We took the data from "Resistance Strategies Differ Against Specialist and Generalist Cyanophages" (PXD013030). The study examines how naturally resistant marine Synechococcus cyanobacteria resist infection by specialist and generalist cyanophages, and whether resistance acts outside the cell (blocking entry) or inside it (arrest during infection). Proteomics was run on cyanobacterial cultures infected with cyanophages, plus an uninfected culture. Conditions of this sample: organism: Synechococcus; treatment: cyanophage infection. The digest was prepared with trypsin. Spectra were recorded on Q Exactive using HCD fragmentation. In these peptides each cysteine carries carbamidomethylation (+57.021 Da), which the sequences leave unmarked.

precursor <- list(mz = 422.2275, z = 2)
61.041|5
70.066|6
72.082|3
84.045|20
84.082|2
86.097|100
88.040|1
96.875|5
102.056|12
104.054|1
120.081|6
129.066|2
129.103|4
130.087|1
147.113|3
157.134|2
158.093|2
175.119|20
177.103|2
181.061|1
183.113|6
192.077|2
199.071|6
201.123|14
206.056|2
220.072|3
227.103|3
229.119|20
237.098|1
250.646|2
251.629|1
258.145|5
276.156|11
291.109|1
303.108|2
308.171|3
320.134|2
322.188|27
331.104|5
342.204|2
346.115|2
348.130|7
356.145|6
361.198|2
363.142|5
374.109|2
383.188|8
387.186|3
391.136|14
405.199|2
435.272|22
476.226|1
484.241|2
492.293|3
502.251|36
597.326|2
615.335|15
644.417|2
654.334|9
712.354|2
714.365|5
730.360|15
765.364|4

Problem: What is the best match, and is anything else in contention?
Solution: LDLPEEK (prob. 99%)

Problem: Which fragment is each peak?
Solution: 70.07 -> immonium P, 84.05 -> immonium E-H2O, 84.08 -> immonium K-NH3, 86.10 -> immonium L/I, 88.04 -> immonium D, 102.06 -> immonium E, 129.10 -> y1-H2O, 130.09 -> y1-NH3, 147.11 -> y1, 201.12 -> a2, 227.10 -> internal-PE, 229.12 -> b2, 251.63 -> y4++, 258.15 -> y2-H2O, 276.16 -> y2, 308.17 -> y5++, 342.20 -> b3, 356.15 -> internal-PEE, 387.19 -> y3-H2O, 405.20 -> y3, 484.24 -> y4-H2O, 502.25 -> y4, 597.33 -> y5-H2O, 615.34 -> y5, 712.35 -> y6-H2O, 730.36 -> y6

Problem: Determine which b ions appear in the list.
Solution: b2 and b3.